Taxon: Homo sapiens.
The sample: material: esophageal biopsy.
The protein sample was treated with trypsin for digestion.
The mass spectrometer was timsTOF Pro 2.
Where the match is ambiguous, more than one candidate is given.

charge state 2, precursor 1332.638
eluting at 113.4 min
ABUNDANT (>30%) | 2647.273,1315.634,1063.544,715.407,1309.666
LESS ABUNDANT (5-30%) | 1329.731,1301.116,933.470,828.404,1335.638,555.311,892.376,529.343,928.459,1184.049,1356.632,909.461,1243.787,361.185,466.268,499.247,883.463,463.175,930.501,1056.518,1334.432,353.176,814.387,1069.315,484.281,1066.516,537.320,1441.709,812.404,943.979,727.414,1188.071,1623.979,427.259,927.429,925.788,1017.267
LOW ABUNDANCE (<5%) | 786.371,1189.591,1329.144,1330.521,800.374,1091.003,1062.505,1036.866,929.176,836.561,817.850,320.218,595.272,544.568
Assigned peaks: 529.343 [y5], 715.407 [y7 +AD], 933.470 [y9 +AM(+15.99)], 1062.505 [y10 +E], 1091.003 [y21^2+], 1184.049 [y23^2+ +AD], 484.281 [b5], 555.311 [b6 +A], 828.404 [b9 +GDT], 1056.518 [b11 +VE], 1356.632 [b14 +DAN], 466.268 [b5-H2O], 909.461 [b10-H2O], 361.185 [int NFV]
Sequences that fit:
#1 LALADAGDTVEDANFVEAM(+15.99)ADAGILR (confidence 90%)
Modifications: oxidation on M19
Chemical formula: C113H182N30O42S
Monoisotopic mass: 2663.2749 Da
Bond coverage: 10 of 25
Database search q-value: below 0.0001
Order not shown by the fragments: L1-L3, A4-D5, G7-T9, V10-E11, D12-N14, F15-V16, A18-M19, A20-D21, A22-R26